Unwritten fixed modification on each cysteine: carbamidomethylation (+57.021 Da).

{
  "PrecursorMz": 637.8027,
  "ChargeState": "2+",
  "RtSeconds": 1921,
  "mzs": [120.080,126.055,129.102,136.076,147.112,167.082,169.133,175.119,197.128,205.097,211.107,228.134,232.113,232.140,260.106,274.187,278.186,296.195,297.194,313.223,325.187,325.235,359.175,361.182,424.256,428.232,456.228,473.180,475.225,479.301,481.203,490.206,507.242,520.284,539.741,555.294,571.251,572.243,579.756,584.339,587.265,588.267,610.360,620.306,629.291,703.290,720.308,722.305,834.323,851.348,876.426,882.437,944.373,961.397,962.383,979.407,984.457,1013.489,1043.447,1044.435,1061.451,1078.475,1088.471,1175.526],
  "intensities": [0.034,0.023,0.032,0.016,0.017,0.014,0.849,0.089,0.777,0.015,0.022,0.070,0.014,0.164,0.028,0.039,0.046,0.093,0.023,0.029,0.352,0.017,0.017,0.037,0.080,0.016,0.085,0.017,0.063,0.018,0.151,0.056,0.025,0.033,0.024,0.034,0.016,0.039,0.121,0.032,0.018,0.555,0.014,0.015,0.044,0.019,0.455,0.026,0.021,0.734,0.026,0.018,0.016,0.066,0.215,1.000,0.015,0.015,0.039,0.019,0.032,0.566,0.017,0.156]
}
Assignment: VPVQMMNNEGR
How sure: 99%
Modifications: none | Calculated mass: 1273.5907 Da | Mass error: +0.1 ppm | Share of listed intensity explained: 91% | Cleavages seen: 9 of 10 | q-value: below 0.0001 | Taxon: Dicentrarchus labrax | Stretches of unproven order: M6-N7
Fragment assignments: 979.407 [y8]; 169.133 [a2]; 197.128 [b2]; 851.348 [y7]; 1078.475 [y9]; 588.267 [y10 2+]; 720.308 [y6]; 325.187 [internal-PVQ]; 962.383 [y8-NH3]; 232.140 [y2]; 1175.526 [y10]; 481.203 [y8-H2O 2+]; 579.756 [y10-NH3 2+]; 296.195 [b3]; 175.119 [y1]; 456.228 [internal-PVQM]; 424.256 [b4]; 228.134 [internal-VQ]; 961.397 [y8-H2O]; 475.225 [y4]; 490.206 [y8 2+]; 278.186 [b3-H2O]; 629.291 [prec-NH3 2+]; 572.243 [y5-NH3]; 361.182 [y3]; 555.294 [b5]; 1061.451 [y9-NH3]; 260.106 [internal-QM]; 539.741 [y9 2+]; 834.323 [y7-NH3]; 587.265 [internal-PVQMM]; 359.175 [internal-VQM]; 232.113 [internal-QM-CO]

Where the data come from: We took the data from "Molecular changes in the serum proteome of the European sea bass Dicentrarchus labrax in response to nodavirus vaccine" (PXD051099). The origin of the sample is Dicentrarchus labrax. Sample conditions: material: blood serum. Proteolysis: trypsin. These spectra were measured on Orbitrap Exploris 480.